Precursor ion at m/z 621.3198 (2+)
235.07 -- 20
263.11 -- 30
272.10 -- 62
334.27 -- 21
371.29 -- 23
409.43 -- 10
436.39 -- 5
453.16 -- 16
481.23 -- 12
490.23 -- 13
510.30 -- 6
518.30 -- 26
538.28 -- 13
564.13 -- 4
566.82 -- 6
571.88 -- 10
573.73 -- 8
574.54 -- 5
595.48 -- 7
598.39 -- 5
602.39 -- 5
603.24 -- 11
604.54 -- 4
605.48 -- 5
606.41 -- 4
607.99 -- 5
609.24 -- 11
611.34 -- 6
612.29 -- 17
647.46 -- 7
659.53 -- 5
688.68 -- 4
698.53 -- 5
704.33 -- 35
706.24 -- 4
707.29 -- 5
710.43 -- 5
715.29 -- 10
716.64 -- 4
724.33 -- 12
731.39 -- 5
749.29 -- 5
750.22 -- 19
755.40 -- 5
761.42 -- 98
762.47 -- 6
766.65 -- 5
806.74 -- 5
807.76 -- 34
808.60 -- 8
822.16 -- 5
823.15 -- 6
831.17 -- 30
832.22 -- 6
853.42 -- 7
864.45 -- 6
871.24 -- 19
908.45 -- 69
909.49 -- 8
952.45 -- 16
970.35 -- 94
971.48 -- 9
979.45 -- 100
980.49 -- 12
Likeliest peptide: VYAFGGEFVPR - 0.99
Modifications: none | Chemical formula: C60H84N14O15 | Calculated mass: 1240.6241 Da | Mass error: +0.8 ppm | Share of listed intensity explained: 73% | Protein match: Nitrile-specifier protein 5 (KIW84_010205, A0A9D4YJB3) | Position in protein: 33-43 | Measured neutral mass: 1240.625 Da | Order not shown by the fragments: P10-R11
Assigned peaks:
a2 235.07
b2 263.11
y2 272.10
b3 334.27
y3 371.29
a4 453.16
b4 481.23
y9^2 490.23
a5 510.30
y4 518.30
b5 538.28
y10^2 571.88
prec-18^2 612.29
y5 647.46
y6 704.33
b7-18 706.24
b7 724.33
y7 761.42
y7 iso1 762.47
b8-18 853.42
b8 871.24
y8 908.45
y8 iso1 909.49
b9-18 952.45
b9 970.35
b9 iso1 971.48
y9 979.45
y9 iso1 980.49

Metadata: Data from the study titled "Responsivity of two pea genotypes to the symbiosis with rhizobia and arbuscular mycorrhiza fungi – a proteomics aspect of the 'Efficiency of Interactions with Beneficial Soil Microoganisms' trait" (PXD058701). In terms of species, the sample is from Lathyrus oleraceus. Sample details: strain: k-3358 (low responsive); material: root; treatment: non-inoculated control; time: 4 weeks growth; medium: non-sterile soil. Proteolytic enzyme: trypsin. Acquisition: CID on LTQ Orbitrap. MS2 resolution: low (0.5 m/z tolerance).